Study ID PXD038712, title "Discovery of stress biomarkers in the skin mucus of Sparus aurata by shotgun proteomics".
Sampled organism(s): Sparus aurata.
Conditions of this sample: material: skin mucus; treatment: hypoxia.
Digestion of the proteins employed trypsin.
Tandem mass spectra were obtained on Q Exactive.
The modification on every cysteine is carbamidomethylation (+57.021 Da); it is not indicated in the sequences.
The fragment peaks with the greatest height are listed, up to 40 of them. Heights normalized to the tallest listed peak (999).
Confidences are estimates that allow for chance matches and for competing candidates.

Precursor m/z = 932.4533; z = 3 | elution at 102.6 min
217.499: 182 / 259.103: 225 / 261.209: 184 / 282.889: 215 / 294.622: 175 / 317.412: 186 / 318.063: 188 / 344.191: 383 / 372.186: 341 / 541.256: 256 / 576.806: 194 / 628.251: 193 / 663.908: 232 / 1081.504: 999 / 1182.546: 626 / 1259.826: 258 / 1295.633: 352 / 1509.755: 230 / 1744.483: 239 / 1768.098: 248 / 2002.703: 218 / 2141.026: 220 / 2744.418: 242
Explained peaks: b3+ = 259.103; a4+ = 344.191; b4+ = 372.186; y9++ = 541.256; y9+ = 1081.504; y10+ = 1182.546; y11+ = 1295.633; y13+ = 1509.755
Likeliest peptide: GSNILDSPAGSDATTIITPTSYSSFHR [low, 60%]
Neutral mass: 2794.338 Da